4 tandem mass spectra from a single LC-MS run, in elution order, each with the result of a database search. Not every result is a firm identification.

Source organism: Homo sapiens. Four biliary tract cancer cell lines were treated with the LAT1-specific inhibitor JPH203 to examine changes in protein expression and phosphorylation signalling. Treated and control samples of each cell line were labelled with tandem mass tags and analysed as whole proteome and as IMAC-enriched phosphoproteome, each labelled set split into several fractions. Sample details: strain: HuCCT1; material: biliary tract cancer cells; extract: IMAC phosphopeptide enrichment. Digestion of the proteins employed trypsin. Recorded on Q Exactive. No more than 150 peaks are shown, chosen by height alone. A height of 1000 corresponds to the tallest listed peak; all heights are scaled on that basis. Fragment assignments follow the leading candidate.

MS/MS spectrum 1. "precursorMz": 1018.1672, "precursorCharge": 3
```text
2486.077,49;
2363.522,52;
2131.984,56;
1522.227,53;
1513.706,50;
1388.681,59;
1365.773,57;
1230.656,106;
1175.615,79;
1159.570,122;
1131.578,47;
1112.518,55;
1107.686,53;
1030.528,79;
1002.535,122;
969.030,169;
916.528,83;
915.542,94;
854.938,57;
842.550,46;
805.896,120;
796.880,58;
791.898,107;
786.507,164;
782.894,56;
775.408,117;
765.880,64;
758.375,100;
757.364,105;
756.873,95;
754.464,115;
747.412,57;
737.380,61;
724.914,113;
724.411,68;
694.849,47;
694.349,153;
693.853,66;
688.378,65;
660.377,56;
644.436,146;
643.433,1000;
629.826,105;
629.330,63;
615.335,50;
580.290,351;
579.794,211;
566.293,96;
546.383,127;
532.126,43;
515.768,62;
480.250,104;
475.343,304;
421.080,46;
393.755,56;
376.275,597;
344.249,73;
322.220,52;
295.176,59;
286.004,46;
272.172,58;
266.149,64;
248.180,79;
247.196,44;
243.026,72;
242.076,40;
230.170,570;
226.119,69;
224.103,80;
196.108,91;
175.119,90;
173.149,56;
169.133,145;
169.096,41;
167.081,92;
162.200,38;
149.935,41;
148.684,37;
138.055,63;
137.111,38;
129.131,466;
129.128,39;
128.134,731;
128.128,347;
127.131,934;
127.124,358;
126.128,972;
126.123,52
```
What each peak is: 376.275 = y1 +K[TMT6plex]; 475.343 = y2 +V; 546.383 = y3 +A; 643.433 = y4 +P; 322.220 = y4²⁺; 915.542 = y7 +GSQ; 688.378 = b4; 775.408 = b5 +S; 480.250 = b7²⁺ +PS; 1030.528 = b8 +A; 515.768 = b8²⁺; 579.794 = b9²⁺ +Q; 629.330 = b10²⁺ +V; 693.853 = b11²⁺ +E; 754.464 = y5-NH3; 756.873 = b13-H3PO4²⁺; 854.938 = b15-H3PO4²⁺; 660.377 = a4; 747.412 = a5; 1002.535 = a8; 230.170 = tag ion; 126.123 = reporter; 126.128 = reporter; 127.124 = reporter; 127.131 = reporter; 128.128 = reporter; 128.134 = reporter; 129.128 = reporter; 129.131 = reporter; 580.290 = b9²⁺ M+1; 629.826 = b10²⁺ M+1; 644.436 = y4 M+1; 694.349 = b11²⁺ M+1; 694.849 = b11²⁺ M+2
What it could be:
  [TMT6plex]-RAC[Carbamidomethyl]ASPSAQVEGS[Phospho]PVAGSDGSQPAVK[TMT6plex] with an M+1 precursor, 0.85
  [TMT6plex]-RAC[Carbamidomethyl]ASPSAQVEGSPVAGS[Phospho]DGSQPAVK[TMT6plex] with an M+1 precursor, 0.10
Modifications: a TMT 6/10/11-plex tag on the N-terminus, carbamidomethylation on C3, phosphorylation on S13 and a TMT 6/10/11-plex tag on K26
Formula: C118[13C]8H210N35[15N]2O46PS
Monoisotopic mass: 3050.4898 Da
From protein: Leucine-rich repeat and WD repeat-containing protein 1 (LRWD1, Q9UFC0)
Measured neutral mass: 3051.480 Da (M+1 peak)

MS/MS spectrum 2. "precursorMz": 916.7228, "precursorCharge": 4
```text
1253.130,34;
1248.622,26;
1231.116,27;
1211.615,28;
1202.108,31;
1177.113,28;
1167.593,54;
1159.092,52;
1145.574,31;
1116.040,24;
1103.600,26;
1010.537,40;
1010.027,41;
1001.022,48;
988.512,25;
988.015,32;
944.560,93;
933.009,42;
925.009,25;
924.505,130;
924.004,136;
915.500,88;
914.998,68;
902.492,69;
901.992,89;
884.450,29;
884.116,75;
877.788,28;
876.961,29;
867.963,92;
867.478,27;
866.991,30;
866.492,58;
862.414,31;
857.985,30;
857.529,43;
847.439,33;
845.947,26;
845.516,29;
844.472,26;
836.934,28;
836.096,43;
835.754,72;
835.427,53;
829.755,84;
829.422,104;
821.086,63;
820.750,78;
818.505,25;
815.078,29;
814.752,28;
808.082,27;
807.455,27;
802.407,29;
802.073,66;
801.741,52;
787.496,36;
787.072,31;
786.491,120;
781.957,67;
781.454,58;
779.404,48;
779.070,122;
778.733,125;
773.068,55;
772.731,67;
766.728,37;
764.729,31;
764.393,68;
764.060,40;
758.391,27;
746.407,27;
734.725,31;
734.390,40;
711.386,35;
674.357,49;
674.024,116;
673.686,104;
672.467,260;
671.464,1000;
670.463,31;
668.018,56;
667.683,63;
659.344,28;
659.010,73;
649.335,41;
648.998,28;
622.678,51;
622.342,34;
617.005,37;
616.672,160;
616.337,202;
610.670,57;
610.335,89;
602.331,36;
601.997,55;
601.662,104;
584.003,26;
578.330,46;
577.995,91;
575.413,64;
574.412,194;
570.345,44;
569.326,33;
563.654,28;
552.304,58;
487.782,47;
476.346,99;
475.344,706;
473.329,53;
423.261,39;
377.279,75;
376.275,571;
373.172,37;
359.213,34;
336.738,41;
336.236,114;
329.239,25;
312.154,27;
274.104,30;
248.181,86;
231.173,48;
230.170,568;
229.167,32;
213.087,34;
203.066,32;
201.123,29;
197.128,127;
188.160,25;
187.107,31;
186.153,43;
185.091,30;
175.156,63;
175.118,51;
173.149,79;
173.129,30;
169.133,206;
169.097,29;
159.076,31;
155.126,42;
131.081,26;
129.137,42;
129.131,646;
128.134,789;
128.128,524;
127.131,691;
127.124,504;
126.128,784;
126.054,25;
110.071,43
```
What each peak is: 376.275 = y1 +K[TMT6plex]; 475.344 = y2 +V; 574.412 = y3 +V; 671.464 = y4 +P; 336.236 = y4²⁺; 786.491 = y5 +D; 857.529 = y6 +A; 944.560 = y7 +S; 359.213 = b1 +[TMT6plex]-E; 845.516 = b3 +K[TMT6plex]E; 423.261 = b3²⁺; 487.782 = b4²⁺ +E; 1103.600 = b5 +E; 552.304 = b5²⁺; 781.454 = b7²⁺ +TK[TMT6plex]; 648.998 = b10³⁺ +T[Phospho]SN[Deamidated]; 866.492 = b9-H3PO4²⁺; 924.004 = b10-H3PO4²⁺; 1010.027 = b12-H3PO4²⁺; 1167.593 = b15-H3PO4²⁺; 131.081 = int(SA-CO); 159.076 = int(SA); 169.097 = int(VS-H2O); 169.133 = int(PV-CO); 173.129 = int(LS-CO); 185.091 = int(DP-CO); 187.107 = int(VS); 197.128 = int(PV); 201.123 = int(LS); 203.066 = int(SN[Deamidated]); 213.087 = int(DP); 274.104 = int(SAD); 312.154 = int(DPV); 373.172 = int(GDLS); 230.170 = tag ion; 126.128 = reporter; 127.124 = reporter; 127.131 = reporter; 128.128 = reporter; 128.134 = reporter; 129.131 = reporter; 129.137 = reporter; 231.173 = tag ion M+1; 336.738 = y4²⁺ M+1; 377.279 = y1 M+1; 476.346 = y2 M+1; 575.413 = y3 M+1; 649.335 = b10³⁺ M+1; 672.467 = y4 M+1; 781.957 = b7²⁺ M+1; 787.496 = y5 M+1; 866.991 = b9-H3PO4²⁺ M+1; 924.505 = b10-H3PO4²⁺ M+1; 925.009 = b10-H3PO4²⁺ M+2; 1010.537 = b12-H3PO4²⁺ M+1
What it could be:
  [TMT6plex]-EK[TMT6plex]EEETK[TMT6plex]T[Phospho]SN[Deamidated]GDLSDSTVSADPVVK[TMT6plex] with an M+1 precursor, 0.90
Modifications: a TMT 6/10/11-plex tag on the N-terminus, a TMT 6/10/11-plex tag on K2, a TMT 6/10/11-plex tag on K7, phosphorylation on T8, deamidation on N10 and a TMT 6/10/11-plex tag on K25
Formula: C141[13C]16H261N32[15N]4O60P
Monoisotopic mass: 3661.8635 Da
From protein: WASH complex subunit 4 (WASHC4, Q2M389)
Measured neutral mass: 3662.862 Da (M+1 peak)

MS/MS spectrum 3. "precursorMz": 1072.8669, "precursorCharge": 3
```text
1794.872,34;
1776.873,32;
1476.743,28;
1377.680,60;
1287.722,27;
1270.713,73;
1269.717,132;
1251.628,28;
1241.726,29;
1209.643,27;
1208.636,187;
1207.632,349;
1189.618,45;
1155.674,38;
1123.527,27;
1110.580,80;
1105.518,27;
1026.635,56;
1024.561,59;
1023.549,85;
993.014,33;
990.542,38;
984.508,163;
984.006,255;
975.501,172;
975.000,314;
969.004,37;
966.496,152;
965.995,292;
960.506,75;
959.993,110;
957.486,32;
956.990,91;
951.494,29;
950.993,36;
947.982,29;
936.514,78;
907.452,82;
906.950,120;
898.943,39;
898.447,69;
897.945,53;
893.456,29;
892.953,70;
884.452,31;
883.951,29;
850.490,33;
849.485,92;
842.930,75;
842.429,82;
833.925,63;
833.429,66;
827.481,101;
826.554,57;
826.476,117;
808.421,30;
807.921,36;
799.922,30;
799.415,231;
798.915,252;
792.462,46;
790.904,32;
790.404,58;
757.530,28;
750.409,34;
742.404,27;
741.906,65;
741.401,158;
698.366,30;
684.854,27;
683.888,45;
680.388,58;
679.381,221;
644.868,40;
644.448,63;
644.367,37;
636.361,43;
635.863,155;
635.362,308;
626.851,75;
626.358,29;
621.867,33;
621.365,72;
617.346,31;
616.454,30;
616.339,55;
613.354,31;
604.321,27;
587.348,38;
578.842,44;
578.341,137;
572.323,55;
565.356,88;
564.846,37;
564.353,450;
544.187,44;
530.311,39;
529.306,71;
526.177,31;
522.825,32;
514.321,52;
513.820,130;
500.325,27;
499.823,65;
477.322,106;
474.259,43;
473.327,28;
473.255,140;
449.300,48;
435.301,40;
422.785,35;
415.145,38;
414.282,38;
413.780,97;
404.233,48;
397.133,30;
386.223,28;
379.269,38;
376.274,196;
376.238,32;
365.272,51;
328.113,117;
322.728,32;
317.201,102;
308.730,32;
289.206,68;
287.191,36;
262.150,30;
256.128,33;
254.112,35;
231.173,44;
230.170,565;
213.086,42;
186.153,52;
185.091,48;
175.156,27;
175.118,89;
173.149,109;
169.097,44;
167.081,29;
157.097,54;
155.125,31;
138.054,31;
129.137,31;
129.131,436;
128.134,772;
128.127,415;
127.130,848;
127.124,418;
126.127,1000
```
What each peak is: 376.274 = y1 +K[TMT6plex]; 477.322 = y2 +T; 564.353 = y3 +S; 679.381 = y4 +N[Deamidated]; 792.462 = y5 +I; 849.485 = y6 +G; 936.514 = y7 +S; 1023.549 = y8 +S; 287.191 = b1 +[TMT6plex]-G; 644.448 = b2 +K[TMT6plex]; 322.728 = b2²⁺; 757.530 = b3 +L; 379.269 = b3²⁺; 422.785 = b4²⁺ +S; 522.825 = b6²⁺ +AE; 587.348 = b7²⁺ +E; 1287.722 = b8 +N; 644.367 = b8²⁺; 750.409 = b10²⁺ +PD; 807.921 = b11²⁺ +D; 1189.618 = y10-H3PO4; 826.554 = b4-H2O; 413.780 = b4-H2O²⁺; 449.300 = b5-H2O²⁺; 1026.635 = b6-H2O; 513.820 = b6-H2O²⁺; 1155.674 = b7-H2O; 578.341 = b7-H2O²⁺; 1269.717 = b8-H2O; 635.362 = b8-H2O²⁺; 683.888 = b9-H2O²⁺; 741.401 = b10-H2O²⁺; 798.915 = b11-H2O²⁺; 842.429 = b12-H2O²⁺; 906.950 = b13-H2O²⁺; 616.454 = a2; 185.091 = int(PD-CO); 213.086 = int(PD); 328.113 = int(PDD); 415.145 = int(PDDS); 544.187 = int(PDDSE); 230.170 = tag ion; 126.127 = reporter; 127.124 = reporter; 127.130 = reporter; 128.127 = reporter; 128.134 = reporter; 129.131 = reporter; 129.137 = reporter; 231.173 = tag ion M+1; 414.282 = b4-H2O²⁺ M+1; 514.321 = b6-H2O²⁺ M+1; 565.356 = y3 M+1; 578.842 = b7-H2O²⁺ M+1; 635.863 = b8-H2O²⁺ M+1; 636.361 = b8-H2O²⁺ M+2; 644.868 = b8²⁺ M+1; 680.388 = y4 M+1; 741.906 = b10-H2O²⁺ M+1; 742.404 = b10-H2O²⁺ M+2; 799.415 = b11-H2O²⁺ M+1; 799.922 = b11-H2O²⁺ M+2; 808.421 = b11²⁺ M+1; 842.930 = b12-H2O²⁺ M+1; 850.490 = y6 M+1; 907.452 = b13-H2O²⁺ M+1; 1024.561 = y8 M+1; 1270.713 = b8-H2O M+1
What it could be:
  [TMT6plex]-GK[TMT6plex]LSAEENPDDSEVPS[Phospho]SSGIN[Deamidated]STK[TMT6plex], 0.90
Modifications: a TMT 6/10/11-plex tag on the N-terminus, a TMT 6/10/11-plex tag on K2, phosphorylation on S16, deamidation on N21 and a TMT 6/10/11-plex tag on K24
Formula: C123[13C]12H222N30[15N]3O54P
Monoisotopic mass: 3215.5691 Da
Error: +3.0 ppm
From protein: General transcription factor 3C polypeptide 3 (GTF3C3, Q9Y5Q9)
Measured neutral mass: 3215.579 Da

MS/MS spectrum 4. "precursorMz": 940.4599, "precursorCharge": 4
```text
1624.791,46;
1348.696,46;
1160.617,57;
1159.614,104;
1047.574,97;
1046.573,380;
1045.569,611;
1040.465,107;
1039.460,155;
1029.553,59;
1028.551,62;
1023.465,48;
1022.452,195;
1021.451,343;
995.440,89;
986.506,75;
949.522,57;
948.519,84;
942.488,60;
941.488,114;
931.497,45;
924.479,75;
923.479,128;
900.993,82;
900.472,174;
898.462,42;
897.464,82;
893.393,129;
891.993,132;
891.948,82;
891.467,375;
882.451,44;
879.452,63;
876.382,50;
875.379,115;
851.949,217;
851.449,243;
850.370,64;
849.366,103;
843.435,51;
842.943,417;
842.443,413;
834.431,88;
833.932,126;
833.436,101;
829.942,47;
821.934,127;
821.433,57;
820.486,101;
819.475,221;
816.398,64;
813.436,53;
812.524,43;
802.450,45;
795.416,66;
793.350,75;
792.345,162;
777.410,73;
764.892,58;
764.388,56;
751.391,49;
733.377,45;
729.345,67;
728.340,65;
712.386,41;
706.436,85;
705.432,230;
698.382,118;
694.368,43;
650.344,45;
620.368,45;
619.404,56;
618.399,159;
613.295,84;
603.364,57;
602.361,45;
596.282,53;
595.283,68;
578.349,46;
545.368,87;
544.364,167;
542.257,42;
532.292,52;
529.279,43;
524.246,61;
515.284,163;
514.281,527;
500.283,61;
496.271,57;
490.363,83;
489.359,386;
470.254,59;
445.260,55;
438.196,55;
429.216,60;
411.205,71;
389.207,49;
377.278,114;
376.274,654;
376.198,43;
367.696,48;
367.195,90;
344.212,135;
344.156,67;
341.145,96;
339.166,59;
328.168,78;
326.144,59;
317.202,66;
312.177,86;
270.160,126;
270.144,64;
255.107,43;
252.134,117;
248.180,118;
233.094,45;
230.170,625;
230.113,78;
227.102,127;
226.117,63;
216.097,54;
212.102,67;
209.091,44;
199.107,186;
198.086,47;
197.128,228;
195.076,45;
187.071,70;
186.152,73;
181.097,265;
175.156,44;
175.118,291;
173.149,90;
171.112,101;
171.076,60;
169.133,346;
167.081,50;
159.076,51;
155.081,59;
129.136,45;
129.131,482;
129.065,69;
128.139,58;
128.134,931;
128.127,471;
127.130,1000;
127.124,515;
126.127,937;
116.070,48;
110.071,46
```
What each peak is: 376.274 = y1 +K[TMT6plex]; 489.359 = y2 +L; 618.399 = y3 +E; 705.432 = y4 +S; 819.475 = y5 +N; 948.519 = y6 +E; 1045.569 = y7 +P; 1159.614 = y8 +N; 344.212 = b1 +[TMT6plex]-N; 445.260 = b2 +T; 1039.460 = b7; 802.450 = y5-NH3; 931.497 = y6-NH3; 1028.551 = y7-NH3; 514.281 = b3-H3PO4; 712.386 = b5-H3PO4; 792.345 = b5-H2O; 813.436 = b6-H3PO4; 893.393 = b6-H2O; 1021.451 = b7-H2O; 198.086 = int(ASG-H2O); 212.102 = int(TGA-H2O); 216.097 = int(ASG); 226.117 = int(GAP); 230.113 = int(TGA); 252.134 = int(PTA-H2O); 270.144 = int(PTA); 341.145 = int(NPE); 230.170 = tag ion; 126.127 = reporter; 127.124 = reporter; 127.130 = reporter; 128.127 = reporter; 128.134 = reporter; 128.139 = reporter; 129.131 = reporter; 129.136 = reporter; 377.278 = y1 M+1; 490.363 = y2 M+1; 515.284 = b3-H3PO4 M+1; 619.404 = y3 M+1; 706.436 = y4 M+1; 793.350 = b5-H2O M+1; 949.522 = y6 M+1; 1022.452 = b7-H2O M+1; 1029.553 = y7-NH3 M+1; 1040.465 = b7 M+1; 1046.573 = y7 M+1; 1047.574 = y7 M+2; 1160.617 = y8 M+1
What it could be:
  [TMT6plex]-NTS[Phospho]PTTQPTASGAGAPVM[Oxidation]TGAGESTNPENSELK[TMT6plex] with an M+2 precursor, 0.80
  [TMT6plex]-NTSPT[Phospho]TQPTASGAGAPVM[Oxidation]TGAGESTNPENSELK[TMT6plex] with an M+2 precursor, 0.10
From protein: Transcription factor GATA-6 (GATA6, Q92908)
Measured neutral mass: 3757.810 Da (M+2 peak)